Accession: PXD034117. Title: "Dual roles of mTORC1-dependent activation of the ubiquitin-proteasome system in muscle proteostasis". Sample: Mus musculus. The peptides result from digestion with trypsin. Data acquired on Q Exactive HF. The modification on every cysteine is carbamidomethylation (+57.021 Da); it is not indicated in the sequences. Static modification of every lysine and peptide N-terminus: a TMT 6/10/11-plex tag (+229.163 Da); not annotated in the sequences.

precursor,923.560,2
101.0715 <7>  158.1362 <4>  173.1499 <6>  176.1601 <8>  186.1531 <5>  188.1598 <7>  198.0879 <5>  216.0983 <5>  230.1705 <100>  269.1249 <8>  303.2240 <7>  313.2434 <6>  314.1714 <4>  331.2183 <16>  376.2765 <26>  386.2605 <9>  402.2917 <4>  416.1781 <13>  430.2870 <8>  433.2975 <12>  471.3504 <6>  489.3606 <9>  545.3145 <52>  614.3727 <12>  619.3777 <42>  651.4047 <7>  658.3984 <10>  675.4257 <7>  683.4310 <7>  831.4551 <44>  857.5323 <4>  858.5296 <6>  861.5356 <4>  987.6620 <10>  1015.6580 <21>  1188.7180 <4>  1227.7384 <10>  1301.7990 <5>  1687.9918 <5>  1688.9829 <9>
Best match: TVDLKPDWGK
Confidence: secure, 99%
Next best: n/a
PTMs: only the fixed ones
Molecular formula: C77[13C]12H143N16[15N]3O22
Monoisotopic mass: 1845.0969 Da
Share of listed intensity explained: 75%
Bonds covered: 8 of 9
Protein: Stress-induced-phosphoprotein 1 (Stip1, Q60864)
Taxon: Mus musculus
Peak labels:
230.1705: tag ion
545.3145: b3
831.4551: y5
619.3777: y3
376.2765: y1
1015.6580: b5
331.2183: b1
433.2975: y2
614.3727: b7 2+
987.6620: a5
658.3984: b4
1227.7384: b7
430.2870: b2
651.4047: y7 2+
683.4310: int(DLKP)
303.2240: a1
471.3504: int(LK)
1301.7990: y7
1188.7180: y6
402.2917: a2